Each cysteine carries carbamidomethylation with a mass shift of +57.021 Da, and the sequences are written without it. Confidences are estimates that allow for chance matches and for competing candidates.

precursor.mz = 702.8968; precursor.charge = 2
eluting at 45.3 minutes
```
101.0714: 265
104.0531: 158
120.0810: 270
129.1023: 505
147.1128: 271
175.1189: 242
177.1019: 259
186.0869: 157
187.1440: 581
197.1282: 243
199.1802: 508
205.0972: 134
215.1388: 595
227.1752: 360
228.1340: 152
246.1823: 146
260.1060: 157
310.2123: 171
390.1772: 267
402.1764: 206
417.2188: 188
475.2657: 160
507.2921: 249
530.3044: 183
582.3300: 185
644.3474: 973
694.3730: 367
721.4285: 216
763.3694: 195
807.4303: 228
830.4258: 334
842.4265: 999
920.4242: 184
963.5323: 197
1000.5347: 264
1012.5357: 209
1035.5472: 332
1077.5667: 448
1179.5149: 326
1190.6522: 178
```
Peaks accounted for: [(147.11, "y1"), (246.18, "y2"), (507.29, "y4"), (721.43, "y6"), (963.53, "y8"), (1077.57, "y9"), (1190.65, "y10"), (215.14, "b2"), (1012.54, "b9"), (129.10, "y1-H2O"), (197.13, "b2-H2O"), (310.21, "b3-H2O"), (187.14, "a2"), (101.07, "imm. Q"), (120.08, "imm. F")]
Best candidate: ITINNQTINFVK
Confidence in the match: secure, 99%
Runners-up: none found
Error: +1.3 ppm | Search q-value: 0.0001 | From protein: AB hydrolase-1 domain-containing protein (PSYICH_LOCUS13468, A0A9P0D9W1) | Organism: Psylliodes chrysocephalus | Residues the ladder does not order: I1-T2, N5-Q6, T7-I8

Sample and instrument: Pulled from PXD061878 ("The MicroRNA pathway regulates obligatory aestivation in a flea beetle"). The sample was taken from Psylliodes chrysocephalus. Peptides were produced with trypsin as the protease. Fragmentation was carried out by HCD, with Q Exactive as the instrument.